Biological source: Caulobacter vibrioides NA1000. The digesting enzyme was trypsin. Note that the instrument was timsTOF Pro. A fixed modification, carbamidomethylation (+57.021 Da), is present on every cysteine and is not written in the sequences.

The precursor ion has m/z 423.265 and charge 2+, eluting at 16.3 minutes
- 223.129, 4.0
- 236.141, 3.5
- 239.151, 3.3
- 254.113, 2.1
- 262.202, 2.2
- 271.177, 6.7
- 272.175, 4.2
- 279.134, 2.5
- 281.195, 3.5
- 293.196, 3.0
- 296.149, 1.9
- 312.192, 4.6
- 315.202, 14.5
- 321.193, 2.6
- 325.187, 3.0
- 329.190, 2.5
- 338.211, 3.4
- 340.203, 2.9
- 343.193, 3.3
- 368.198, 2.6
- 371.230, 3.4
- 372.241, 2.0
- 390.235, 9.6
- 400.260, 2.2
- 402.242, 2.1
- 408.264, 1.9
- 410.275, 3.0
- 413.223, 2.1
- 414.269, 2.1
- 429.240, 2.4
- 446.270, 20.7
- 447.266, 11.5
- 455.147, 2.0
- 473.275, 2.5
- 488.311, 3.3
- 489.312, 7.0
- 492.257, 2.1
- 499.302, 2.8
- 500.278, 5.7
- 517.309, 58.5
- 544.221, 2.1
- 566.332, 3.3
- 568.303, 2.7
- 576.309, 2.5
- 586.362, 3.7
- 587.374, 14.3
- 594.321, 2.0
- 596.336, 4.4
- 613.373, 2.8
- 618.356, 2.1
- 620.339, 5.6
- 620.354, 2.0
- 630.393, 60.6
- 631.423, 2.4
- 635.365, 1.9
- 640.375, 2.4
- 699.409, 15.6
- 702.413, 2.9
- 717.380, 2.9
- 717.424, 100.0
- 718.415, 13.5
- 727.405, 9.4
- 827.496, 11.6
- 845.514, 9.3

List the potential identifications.
KSIAGTLR (confidence 0.99)

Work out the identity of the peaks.
y7 at 717.42, y6 at 630.39, y5 at 517.31, y4 at 446.27, y7-H2O at 699.41, prec at 845.51, y2-NH3 at 271.18, y5-NH3 at 500.28, b3-NH3 at 312.19, y6-NH3 at 613.37, y5-H2O at 499.30, y4-NH3 at 429.24, b4 at 400.26